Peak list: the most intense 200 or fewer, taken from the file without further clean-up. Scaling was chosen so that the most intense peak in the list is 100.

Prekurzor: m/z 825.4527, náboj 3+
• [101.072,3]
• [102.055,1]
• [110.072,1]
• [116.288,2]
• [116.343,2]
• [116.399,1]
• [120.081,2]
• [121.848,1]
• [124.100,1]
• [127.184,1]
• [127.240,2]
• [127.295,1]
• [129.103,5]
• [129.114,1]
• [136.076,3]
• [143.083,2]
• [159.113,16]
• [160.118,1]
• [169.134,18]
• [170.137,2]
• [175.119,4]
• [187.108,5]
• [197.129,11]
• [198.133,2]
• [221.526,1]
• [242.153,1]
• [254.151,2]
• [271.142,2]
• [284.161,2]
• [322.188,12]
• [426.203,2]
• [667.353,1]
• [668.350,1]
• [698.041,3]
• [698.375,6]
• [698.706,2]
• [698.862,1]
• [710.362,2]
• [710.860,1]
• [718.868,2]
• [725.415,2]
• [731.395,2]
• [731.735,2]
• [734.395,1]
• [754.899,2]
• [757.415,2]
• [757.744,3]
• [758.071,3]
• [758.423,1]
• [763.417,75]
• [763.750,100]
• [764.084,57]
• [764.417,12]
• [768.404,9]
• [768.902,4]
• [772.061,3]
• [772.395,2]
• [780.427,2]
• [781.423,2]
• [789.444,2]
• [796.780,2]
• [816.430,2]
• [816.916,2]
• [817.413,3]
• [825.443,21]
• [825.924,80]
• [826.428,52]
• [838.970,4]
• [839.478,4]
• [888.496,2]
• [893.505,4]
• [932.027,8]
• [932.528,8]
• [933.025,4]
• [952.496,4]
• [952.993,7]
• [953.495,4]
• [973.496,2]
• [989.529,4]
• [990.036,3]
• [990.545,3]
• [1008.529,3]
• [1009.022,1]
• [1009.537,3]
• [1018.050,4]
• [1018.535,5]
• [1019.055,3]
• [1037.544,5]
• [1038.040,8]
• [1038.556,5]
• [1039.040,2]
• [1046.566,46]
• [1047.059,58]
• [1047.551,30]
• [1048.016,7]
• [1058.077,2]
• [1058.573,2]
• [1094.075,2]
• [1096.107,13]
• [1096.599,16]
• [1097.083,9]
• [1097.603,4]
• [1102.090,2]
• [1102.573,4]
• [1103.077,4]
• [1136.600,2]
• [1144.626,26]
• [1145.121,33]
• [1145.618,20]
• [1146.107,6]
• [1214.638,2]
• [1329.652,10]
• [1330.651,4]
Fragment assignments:
mz,ion
175.119,y1
667.353,y5
780.427,y6
893.505,y7
1008.529,y8
789.444,y13^2
838.970,y14^2
888.496,y15^2
932.027,y16^2
989.529,y17^2
1018.050,y18^2
1046.566,y19^2
1096.107,y20^2
1144.626,y21^2
763.417,y21^3
187.108,b2
284.161,b3
1009.537,y18-17^2
1037.544,y19-18^2
1038.040,y19-17^2
159.113,a2
825.443,parent^3
254.151,int PVG
102.055,immonium E
129.114,immonium R
136.076,immonium Y
160.118,a2 13C
763.750,y21^3 13C
764.084,y21^3 13C2
764.417,y21^3 13C3
781.423,y6 13C
839.478,y14^2 13C
932.528,y16^2 13C
933.025,y16^2 13C2
990.036,y17^2 13C
990.545,y17^2 13C2
1047.059,y19^2 13C
1047.551,y19^2 13C2
1145.121,y21^2 13C
1145.618,y21^2 13C2
Match: SVPVGGDSVVERVGKDIIIYSER
Match confidence: 99%
Chemical formula: C108H180N30O36; Monoisotopic mass: 2473.3177 Da; Precursor mass error: +7.5 ppm; Intensity explained: 61%; Cleavages seen: 14 of 22; From protein: N-methylhydantoinase A/oxoprolinase/acetone carboxylase, beta subunit (SAMN02745219_00450, A0A1M6BMS4); Measured neutral mass: 2473.336 Da; Stretches of unproven order: S1-V2, E11-K15, I19-E22

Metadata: Taxon: Desulfofundulus sp. TPOSR. Sample conditions: strain: TPOSR (DSM 110707); genome: GCF_011393055.1; material: cells; treatment: lactate (20 mM) as electron donor; time: mid-exponential phase. The peptides come from proteins digested with trypsin. Fragmentation: HCD; instrument: Orbitrap Exploris 480.